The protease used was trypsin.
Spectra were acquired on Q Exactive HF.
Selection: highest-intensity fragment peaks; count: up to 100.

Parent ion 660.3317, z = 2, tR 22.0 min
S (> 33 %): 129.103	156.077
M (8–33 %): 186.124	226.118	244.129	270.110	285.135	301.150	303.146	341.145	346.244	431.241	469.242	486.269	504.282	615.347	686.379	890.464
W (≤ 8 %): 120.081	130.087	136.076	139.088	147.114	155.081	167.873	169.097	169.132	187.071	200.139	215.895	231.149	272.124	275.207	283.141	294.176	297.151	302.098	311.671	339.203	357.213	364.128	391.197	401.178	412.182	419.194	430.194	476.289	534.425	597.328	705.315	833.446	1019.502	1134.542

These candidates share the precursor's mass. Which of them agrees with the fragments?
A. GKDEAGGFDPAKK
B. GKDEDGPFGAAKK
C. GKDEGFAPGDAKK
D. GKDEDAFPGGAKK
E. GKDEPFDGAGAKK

C. Matched b and y ion counts: 9 for A, 9 for B, 13 for C, 9 for D and 9 for E.

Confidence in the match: 0.99
Ion assignments: imm(F) 120.081, y1-H2O 129.103, y1-NH3 130.087, y1 147.114, b2-NH3 169.097, b2 186.124, int(APG) 226.118, int(PGD) 270.110, y2 275.207, b3-H2O 283.141, b3 301.150, int(DEG) 302.098, int(APGD) 341.145, y3 346.244, b4-H2O 412.182, b4 430.194, int(PGDAK) 469.242, y6-H2O 597.328, y6 615.347, y7 686.379, b7 705.315, y8 833.446, y9 890.464, y10 1019.502, y11 1134.542